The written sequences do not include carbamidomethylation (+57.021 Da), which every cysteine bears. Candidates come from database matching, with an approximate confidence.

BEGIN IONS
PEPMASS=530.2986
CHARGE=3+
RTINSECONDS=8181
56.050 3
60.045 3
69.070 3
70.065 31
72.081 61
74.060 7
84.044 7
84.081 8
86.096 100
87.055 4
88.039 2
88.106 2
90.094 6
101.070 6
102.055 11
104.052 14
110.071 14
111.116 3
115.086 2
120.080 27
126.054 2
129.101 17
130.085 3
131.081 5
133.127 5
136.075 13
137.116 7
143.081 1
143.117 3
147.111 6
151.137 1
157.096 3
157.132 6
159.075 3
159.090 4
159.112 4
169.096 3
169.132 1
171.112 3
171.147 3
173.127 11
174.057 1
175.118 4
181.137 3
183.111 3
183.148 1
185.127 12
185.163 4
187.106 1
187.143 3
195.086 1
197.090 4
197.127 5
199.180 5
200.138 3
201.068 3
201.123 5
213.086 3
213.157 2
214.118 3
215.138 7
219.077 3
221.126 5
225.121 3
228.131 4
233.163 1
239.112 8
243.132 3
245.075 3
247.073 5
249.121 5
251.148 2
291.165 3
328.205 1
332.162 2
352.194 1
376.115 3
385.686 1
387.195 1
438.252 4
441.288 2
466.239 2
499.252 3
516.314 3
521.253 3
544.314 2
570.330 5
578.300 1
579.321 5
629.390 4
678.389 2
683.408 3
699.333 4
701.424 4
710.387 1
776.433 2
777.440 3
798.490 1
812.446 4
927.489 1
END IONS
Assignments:
y1+ +R	175.118
y4+ +LEV	516.314
y5+ +L	629.390
y6+ +M[Oxidation]	776.433
y7++ +V	438.252
b2+ +NV	214.118
b2-NH3+	197.090
a1+	87.055
imm V	72.081
imm E-H2O	84.044
imm L/I	86.096
imm E	102.055
imm M	104.052
Candidate: NVCRALVM[Oxidation]LLEVR
Probability: 45%
Alternative assignments: none of these (prob. 55%)
Measured neutral mass: 1587.874 Da

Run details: Organism(s): Homo sapiens. Sample conditions: strain: U2OS; material: cells; method: SILAC labelling, Q Exactive. The proteins had been digested by trypsin. Spectra were acquired by HCD fragmentation.